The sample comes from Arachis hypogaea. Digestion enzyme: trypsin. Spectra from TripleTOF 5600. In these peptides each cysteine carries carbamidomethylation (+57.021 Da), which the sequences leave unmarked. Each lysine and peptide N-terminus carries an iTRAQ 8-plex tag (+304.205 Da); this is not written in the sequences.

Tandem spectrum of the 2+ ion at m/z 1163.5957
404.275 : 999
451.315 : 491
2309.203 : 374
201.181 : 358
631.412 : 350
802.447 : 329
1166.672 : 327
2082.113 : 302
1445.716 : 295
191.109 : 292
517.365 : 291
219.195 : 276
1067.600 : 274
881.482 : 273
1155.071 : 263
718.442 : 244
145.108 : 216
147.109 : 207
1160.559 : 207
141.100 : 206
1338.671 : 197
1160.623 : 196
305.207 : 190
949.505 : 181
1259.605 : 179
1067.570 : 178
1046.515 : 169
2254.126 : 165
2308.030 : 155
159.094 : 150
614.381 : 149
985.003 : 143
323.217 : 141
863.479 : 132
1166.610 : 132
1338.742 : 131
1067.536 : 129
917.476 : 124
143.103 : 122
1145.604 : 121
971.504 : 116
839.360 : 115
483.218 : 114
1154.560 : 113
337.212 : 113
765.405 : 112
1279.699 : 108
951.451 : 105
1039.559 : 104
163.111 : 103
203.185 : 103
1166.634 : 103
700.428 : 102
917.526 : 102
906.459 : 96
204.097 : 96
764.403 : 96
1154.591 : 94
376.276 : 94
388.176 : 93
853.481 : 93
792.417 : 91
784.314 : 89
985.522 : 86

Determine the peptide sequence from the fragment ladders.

The neutral mass is 2325.177 Da for the 2+ precursor at m/z 1163.5957.

y series | from C-terminus | start H2O + H+ (19.018):
y1 451.315: +432.297 = K(+304.21)
y2 614.381: +163.066 = Y
y4 802.447: +188.066 = a gap that may be G + M, or S + T (this step gives no order)
y5 917.476: +115.029 = D
y6 1046.515: +129.039 = E
y7 1160.559: +114.044 = N
y9 1445.716: +285.157 = a gap that may be E + R, or V + W (this step gives no order)
Difference between MH+ and the last y ion: 880.47 = unidentified residues

b ions: N-terminus first, starting mass one proton (1.007):
b1 404.275: +403.268 = V with the terminal +304.21
b2 517.365: +113.090 = L/I
b3 631.412: +114.047 = N
b4 718.442: +87.030 = S
b6 1067.570: +349.128 = a gap that may be W + Y (this step gives no order)
b7 1166.634: +99.064 = V

Between the cleavages of b 718.442 and y 1445.716, by the precursor mass: 163.03 = Y
Between the cleavages of b 1067.570 and y 1445.716, by the precursor mass: 186.09 = W

These steps get as far as VLNSYWVNED{188.066}YK, leaving the gaps open. L is written for L/I.

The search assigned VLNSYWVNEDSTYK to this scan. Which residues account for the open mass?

188.066 Da is ST, whose residues add up to 188.080.
The peptide's calculated mass is 2325.210 Da.

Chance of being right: 99%
What each peak is: 159.09 is imm(W) | 305.21 is intact tag | 376.28 is a1 | 404.28 is b1 | 451.32 is y1 | 517.37 is b2 | 614.38 is y2 | 631.41 is b3 | 700.43 is b4-H2O | 718.44 is b4 | 802.45 is y4 | 863.48 is b5-H2O | 881.48 is b5 | 917.48 is y5 | 1046.52 is y6 | 1067.57 is b6 | 1154.59 is precursor-H2O 2+ | 1155.07 is precursor-NH3 2+ | 1160.56 is y7 | 1166.63 is b7 | 1259.61 is y8 | 1445.72 is y9